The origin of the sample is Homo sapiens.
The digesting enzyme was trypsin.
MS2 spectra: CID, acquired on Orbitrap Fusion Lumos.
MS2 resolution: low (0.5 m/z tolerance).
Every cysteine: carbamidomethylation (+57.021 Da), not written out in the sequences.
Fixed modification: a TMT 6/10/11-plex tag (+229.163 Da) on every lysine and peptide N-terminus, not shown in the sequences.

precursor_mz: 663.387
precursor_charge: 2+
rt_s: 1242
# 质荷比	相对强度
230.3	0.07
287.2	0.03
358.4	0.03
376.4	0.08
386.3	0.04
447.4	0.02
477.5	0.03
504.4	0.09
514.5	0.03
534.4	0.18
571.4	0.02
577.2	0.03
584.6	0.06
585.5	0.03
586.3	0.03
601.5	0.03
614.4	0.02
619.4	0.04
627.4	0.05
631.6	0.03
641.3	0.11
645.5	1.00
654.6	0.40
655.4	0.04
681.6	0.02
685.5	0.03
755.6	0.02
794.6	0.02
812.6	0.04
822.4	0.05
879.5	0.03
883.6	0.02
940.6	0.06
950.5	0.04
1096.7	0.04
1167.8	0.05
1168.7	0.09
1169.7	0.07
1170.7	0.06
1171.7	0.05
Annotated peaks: b1 at 287.2, y1 at 376.4, b2 at 386.3, y2 at 447.4, y3 at 504.4, b4 at 514.5, b5 at 571.4, y4 at 641.3, p-18^2+ at 654.6, b6 at 685.5, y5 at 755.6, y6 at 812.6, b7 at 822.4, b8 at 879.5, y7 at 883.6, y8 at 940.6, b9 at 950.5
Best match: GVGAGNHGAK (prob. 99%)
PTMs: only the fixed ones
Molecular formula: C51[13C]8H98N16[15N]2O16
Theoretical neutral mass: 1324.7617 Da
Intensity explained: 35%
Species: Homo sapiens